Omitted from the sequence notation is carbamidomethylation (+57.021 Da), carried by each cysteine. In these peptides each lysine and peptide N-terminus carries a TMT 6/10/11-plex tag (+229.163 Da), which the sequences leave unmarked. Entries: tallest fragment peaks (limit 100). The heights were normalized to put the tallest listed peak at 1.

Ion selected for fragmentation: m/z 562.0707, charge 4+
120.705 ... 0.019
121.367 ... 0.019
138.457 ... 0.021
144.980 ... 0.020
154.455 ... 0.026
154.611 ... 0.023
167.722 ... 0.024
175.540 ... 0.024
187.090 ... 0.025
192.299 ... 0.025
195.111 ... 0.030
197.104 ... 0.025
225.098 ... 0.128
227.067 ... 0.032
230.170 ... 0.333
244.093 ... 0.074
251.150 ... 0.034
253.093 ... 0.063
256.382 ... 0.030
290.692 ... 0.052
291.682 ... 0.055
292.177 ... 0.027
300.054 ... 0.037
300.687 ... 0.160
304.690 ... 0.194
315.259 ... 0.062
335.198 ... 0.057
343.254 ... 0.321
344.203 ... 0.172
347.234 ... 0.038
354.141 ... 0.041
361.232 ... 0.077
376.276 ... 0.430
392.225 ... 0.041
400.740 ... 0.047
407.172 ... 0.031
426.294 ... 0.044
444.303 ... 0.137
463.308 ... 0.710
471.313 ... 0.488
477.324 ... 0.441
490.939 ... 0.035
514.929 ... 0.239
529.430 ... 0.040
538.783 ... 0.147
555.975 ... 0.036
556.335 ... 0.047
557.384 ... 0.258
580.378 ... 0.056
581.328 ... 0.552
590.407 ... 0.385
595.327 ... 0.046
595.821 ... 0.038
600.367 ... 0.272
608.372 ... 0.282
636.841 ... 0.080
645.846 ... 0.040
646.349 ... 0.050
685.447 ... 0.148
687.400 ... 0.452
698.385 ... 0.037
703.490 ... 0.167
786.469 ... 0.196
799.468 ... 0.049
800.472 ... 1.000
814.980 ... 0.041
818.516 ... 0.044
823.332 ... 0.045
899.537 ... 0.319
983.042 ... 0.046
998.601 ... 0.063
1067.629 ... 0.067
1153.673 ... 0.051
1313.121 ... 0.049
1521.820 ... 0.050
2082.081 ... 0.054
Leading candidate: LQHLEN[-17.0265]ELTHDIITK
Certainty: 75%
Competing matches: another sequence or form (prob. 25%)
Observed mass: 2244.254 Da
Matched peaks: y1 = 376.276, y2 = 477.324, y3 = 590.407, y4 = 703.490, y5 = 818.516, y10(2+) = 698.385, b1 = 343.254, b2 = 471.313, b3 = 608.372, b3(2+) = 304.690, b4(2+) = 361.232, b7(2+) = 538.783, b8(2+) = 595.327, b9(2+) = 645.846, b11(3+) = 514.929, b9-H2O(2+) = 636.841, a1 = 315.259, a3 = 580.378, internal THD = 354.141, tag ion = 230.170, b9(2+) M+1 = 646.349

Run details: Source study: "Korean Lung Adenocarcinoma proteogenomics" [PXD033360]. The material is from Homo sapiens. Sample details: material: lung tissue; clinical group: never-smoker lung adenocarcinoma without EGFR or ALK alteration; extract: tryptic peptides, high-pH reversed-phase fraction, global proteome; fraction: 12. Proteins were digested with trypsin. MS2 spectra: HCD, acquired on Q Exactive.